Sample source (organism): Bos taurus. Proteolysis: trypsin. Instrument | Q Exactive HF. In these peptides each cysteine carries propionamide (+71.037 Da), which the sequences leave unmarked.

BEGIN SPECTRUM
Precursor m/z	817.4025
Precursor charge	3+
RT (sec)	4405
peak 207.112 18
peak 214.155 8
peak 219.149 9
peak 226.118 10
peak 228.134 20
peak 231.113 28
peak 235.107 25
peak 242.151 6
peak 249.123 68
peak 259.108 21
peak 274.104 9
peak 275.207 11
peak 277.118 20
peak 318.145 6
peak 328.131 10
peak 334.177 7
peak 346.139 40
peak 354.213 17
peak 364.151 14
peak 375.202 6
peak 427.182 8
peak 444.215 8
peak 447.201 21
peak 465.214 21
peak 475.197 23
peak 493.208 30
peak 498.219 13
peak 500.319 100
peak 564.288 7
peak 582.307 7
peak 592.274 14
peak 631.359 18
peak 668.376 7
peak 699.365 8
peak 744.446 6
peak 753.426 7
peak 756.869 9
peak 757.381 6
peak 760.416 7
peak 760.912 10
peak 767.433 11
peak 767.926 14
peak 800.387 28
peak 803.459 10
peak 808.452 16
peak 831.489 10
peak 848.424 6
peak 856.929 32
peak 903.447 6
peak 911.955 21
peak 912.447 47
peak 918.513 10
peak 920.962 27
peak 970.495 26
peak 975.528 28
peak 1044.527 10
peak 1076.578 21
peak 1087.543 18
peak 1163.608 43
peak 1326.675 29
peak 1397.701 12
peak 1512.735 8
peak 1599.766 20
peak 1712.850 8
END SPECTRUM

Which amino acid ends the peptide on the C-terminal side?
Lysine (K)

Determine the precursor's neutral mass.
Neutral mass = 3 × (m/z − 1.00728) = 2449.186 Da.

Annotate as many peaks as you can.
y2 275.207; y4 500.319; y5 631.359; y6 744.446; y8 918.513; y9 975.528; y10 1076.578; y11 1163.608; y11(2+) 582.307; y12 1326.675; y13 1397.701; y13(2+) 699.365; y14 1512.735; y14(2+) 756.869; y15 1599.766; y15(2+) 800.387; y16 1712.850; y16(2+) 856.929; y17(2+) 920.962; y18(2+) 970.495; y20(2+) 1087.543; b2 277.118; b3 364.151; y4-NH3(2+) 242.151; y16-NH3(2+) 848.424; y17-H2O(2+) 911.955; y17-NH3(2+) 912.447; b2-H2O 259.108; b3-H2O 346.139; b4-H2O 493.208; b5-H2O 592.274; a2 249.123; FS-CO internal 207.112; PQ internal 226.118; VQ internal 228.134; FS internal 235.107; SDA internal 274.104; SFV internal 334.177; PQK internal 354.213; FVQ internal 375.202

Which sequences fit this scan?
EFSFVQLSDAYSTGSSLMPQKK (99%)

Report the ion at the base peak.
That peak, m/z 500.319, is y4: the last 4 residues (PQKK), charge 1+.

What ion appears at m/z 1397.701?
The peak at m/z 1397.701 is assigned to y13, which represents the last 13 residues (AYSTGSSLMPQKK), charge 1+.